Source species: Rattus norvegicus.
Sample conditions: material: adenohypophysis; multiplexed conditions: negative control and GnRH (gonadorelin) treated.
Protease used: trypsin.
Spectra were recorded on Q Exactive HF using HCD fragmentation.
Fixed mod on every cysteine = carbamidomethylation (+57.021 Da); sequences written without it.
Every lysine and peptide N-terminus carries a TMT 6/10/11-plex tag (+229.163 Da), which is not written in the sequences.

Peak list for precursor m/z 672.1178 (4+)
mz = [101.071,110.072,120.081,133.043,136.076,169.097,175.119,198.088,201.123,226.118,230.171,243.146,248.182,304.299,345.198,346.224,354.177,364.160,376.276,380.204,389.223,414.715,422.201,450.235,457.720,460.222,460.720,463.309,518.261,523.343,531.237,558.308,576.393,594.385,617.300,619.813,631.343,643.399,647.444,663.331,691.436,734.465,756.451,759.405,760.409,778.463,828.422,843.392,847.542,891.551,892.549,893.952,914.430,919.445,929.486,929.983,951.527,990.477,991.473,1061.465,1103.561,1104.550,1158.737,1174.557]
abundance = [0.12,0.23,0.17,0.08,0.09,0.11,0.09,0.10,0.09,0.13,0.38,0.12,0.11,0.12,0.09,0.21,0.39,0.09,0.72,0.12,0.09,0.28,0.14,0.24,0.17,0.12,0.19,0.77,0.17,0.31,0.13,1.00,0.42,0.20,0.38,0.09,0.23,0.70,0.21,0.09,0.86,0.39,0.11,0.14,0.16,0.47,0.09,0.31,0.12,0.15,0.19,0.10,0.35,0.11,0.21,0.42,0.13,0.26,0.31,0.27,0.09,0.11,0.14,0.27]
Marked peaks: y1 376.276 | y2 463.309 | y3 576.393 | y5 734.465 | y6 847.542 | y9 1158.737 | y13++ 756.451 | b3 617.300 | b5 843.392 | b6 914.430 | b7 1061.465 | b8 1174.557 | int PGA 226.118 | int PGAQ 354.177 | immonium Q 101.071 | cleaved tag 230.171
Likeliest peptide: EEEPEAM[+15.9949]LPGAQPTLISAISK
Estimated probability: 0.99
PTMs: oxidation on M7
Calculated monoisotopic mass: 2684.4348 Da
Precursor error: +2.7 ppm
Matched intensity: 34%
Bond coverage: 11 of 20
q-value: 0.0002
Source protein: Fatty acid synthase (Fasn, P12785)
Stretches of unproven order: E1-E3, P4-E5, P9-Q12, P13-L15, S17-A18